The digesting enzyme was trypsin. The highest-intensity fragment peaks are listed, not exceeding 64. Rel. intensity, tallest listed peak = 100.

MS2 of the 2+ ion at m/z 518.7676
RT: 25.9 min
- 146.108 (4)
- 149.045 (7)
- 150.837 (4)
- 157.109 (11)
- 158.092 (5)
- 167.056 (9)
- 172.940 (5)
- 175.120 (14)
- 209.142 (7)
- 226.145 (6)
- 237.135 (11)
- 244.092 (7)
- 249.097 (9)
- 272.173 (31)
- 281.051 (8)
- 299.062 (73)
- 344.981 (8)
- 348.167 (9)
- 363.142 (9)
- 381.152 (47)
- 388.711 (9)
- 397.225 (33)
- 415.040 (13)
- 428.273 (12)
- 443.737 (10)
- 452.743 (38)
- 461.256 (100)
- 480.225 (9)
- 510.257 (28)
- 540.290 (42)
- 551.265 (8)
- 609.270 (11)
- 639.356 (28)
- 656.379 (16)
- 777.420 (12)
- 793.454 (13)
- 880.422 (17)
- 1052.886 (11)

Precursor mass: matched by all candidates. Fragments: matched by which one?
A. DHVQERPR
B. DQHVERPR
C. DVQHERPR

Option: B; peptide: DQHVERPR.

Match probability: 99%
Ion assignments: 157.11 [y1-18], 158.09 [y1-17], 175.12 [y1], 209.14 [internal HV-28], 237.14 [internal HV], 244.09 [b2], 272.17 [y2], 363.14 [b3-18], 381.15 [b3], 388.71 [y6-17^2], 397.23 [y6^2], 428.27 [y3], 452.74 [y7-17^2], 461.26 [y7^2], 480.23 [b4], 510.26 [prec-17^2], 540.29 [y4-17], 609.27 [b5], 639.36 [y5-17], 656.38 [y5], 793.45 [y6]